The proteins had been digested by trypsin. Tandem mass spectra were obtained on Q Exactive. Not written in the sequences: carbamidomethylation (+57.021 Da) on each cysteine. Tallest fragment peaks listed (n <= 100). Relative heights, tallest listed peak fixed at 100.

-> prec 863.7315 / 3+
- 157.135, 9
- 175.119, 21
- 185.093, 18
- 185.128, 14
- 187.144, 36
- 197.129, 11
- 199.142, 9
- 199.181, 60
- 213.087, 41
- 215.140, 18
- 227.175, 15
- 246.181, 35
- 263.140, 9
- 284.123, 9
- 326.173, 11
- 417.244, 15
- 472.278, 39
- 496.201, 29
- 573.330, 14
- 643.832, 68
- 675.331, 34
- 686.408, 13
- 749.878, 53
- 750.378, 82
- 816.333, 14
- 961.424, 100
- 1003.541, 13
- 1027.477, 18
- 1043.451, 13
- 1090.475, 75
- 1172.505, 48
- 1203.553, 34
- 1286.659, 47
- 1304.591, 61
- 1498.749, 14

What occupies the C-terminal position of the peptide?
Arginine [R].

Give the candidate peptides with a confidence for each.
LAANDDDTLNEITIEGNDEEIER
P(correct): 99%

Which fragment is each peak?
175.119: y1, 417.244: y3, 675.331: y5, 961.424: y8, 1090.475: y9, 1203.553: y10, 1304.591: y11, 185.128: b2, 816.333: b8, 1043.451: b10, 1172.505: b11, 157.135: a2

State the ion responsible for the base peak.
The ion observed at m/z 961.424 is y8. It represents the last 8 residues (GNDEEIER), charge 1+.

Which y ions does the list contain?
y1, y3, y5, y8, y9, y10 and y11.